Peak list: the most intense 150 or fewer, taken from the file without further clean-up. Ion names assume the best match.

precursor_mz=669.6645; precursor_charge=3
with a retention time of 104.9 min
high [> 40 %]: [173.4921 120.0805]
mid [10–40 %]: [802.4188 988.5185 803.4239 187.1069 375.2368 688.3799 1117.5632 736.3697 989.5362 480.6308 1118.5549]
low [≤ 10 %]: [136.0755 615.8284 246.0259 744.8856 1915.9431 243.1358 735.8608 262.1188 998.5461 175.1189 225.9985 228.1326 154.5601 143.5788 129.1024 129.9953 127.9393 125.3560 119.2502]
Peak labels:
m/z 120.0805: Imm-F
m/z 175.1189: y(1)
m/z 375.2368: y(3)
m/z 615.8284: y(10)^2
m/z 688.3799: y(6)
m/z 735.8608: y(12)-H2O^2
m/z 802.4188: y(7)
m/z 803.4239: y(7) iso1
m/z 988.5185: y(8)
m/z 1117.5632: y(9)
Best hit: SGFNLEELEK(cm)NNAQSIR (prob. 0.40)

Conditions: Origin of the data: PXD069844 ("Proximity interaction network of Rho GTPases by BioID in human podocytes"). The material is from Homo sapiens. Sample details: material: immortalized podocytes, streptavidin pulldown. The sample was digested using trypsin. The measurements were made on Orbitrap Fusion.